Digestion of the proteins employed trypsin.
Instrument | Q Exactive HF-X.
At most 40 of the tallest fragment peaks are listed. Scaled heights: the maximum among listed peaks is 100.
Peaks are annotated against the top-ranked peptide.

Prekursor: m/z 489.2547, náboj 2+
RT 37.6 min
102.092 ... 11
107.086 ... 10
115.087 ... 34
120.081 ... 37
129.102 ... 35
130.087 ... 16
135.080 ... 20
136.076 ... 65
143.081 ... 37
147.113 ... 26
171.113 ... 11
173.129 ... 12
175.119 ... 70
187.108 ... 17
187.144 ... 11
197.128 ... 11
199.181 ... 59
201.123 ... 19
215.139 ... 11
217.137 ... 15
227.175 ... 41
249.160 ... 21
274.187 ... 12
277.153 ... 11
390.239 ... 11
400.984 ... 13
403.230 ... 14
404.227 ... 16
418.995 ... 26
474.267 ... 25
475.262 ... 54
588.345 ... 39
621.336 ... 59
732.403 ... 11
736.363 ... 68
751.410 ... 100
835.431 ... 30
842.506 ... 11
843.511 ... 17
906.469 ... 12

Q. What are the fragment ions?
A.
- y1+, 175.119
- y3+, 403.230
- y4+, 474.267
- y5+, 621.336
- y6+, 736.363
- y7+, 835.431
- y8+, 906.469
- b2+, 143.081
- a2+, 115.087
- imm F, 120.081

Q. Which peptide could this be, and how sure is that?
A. AAVDFALDR
Confidence: almost certain, 99%